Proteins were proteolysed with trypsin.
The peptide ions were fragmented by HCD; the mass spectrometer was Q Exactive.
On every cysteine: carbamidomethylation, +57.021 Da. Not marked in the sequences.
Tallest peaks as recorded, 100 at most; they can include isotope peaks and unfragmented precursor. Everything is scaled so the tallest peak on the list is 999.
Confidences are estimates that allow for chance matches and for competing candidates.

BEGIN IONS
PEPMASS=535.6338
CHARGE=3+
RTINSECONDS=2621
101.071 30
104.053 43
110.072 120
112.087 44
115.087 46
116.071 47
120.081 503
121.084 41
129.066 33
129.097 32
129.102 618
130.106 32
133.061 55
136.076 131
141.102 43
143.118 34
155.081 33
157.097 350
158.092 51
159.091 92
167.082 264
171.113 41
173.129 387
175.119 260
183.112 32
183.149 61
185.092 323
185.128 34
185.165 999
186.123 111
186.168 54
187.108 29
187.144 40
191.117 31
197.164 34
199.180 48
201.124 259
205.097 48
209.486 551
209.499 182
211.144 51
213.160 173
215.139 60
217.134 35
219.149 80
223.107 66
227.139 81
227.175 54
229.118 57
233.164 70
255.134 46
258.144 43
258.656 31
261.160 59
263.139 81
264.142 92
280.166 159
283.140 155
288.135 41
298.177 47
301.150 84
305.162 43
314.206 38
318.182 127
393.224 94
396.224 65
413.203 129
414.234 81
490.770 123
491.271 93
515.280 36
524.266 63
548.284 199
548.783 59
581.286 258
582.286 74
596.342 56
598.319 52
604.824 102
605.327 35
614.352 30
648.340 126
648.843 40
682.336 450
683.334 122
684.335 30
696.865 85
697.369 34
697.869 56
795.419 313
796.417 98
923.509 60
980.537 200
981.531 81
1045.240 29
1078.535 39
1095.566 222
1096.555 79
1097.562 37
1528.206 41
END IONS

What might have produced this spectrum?
VIPSLN[+0.9840]GKLTGMAFR [0.99]

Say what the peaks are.
M immonium 104.053 | R-NH3 immonium 112.087 | F immonium 120.081 | F immonium M+1 121.084 | internal PS-CO 157.097 | y1-NH3 158.092 | internal PS-H2O 167.082 | internal SL-CO 173.129 | y1 175.119 | internal SL-H2O 183.112 | internal IP-CO 183.149 | internal PS 185.092 | a2 185.165 | internal GK 186.123 | a2 M+1 186.168 | internal LT-CO 187.144 | internal SL 201.124 | internal IP 211.144 | b2 213.160 | internal LT 215.139 | internal LN[+0.9840] 229.118 | internal IPS-H2O 280.166 | internal IPS 298.177 | internal N[+0.9840]GK 301.150 | y2-NH3 305.162 | y3 393.224 | internal PSLN[+0.9840] 413.203 | internal LN[+0.9840]GK 414.234 | y9^2 490.770 | y9^2 M+1 491.271 | y4 524.266 | y10^2 548.284 | y10^2 M+1 548.783 | y5 581.286 | y5 M+1 582.286 | b12-NH3^2 598.319 | y11^2 604.824 | y11^2 M+1 605.327 | y12^2 648.340 | y12^2 M+1 648.843 | y6 682.336 | y6 M+1 683.334 | y6 M+2 684.335 | y13^2 696.865 | y13^2 M+1 697.369 | y13^2 M+2 697.869 | y7 795.419 | y7 M+1 796.417 | y8 923.509 | y9 980.537 | y10-NH3 1078.535 | y10 1095.566

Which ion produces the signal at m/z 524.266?
Ion y4 is the peak at m/z 524.266: the last 4 residues (MAFR), charge 1+.

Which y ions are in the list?
y1, y3, y4, y5, y6, y7, y8, y9, y10, y11, y12 and y13.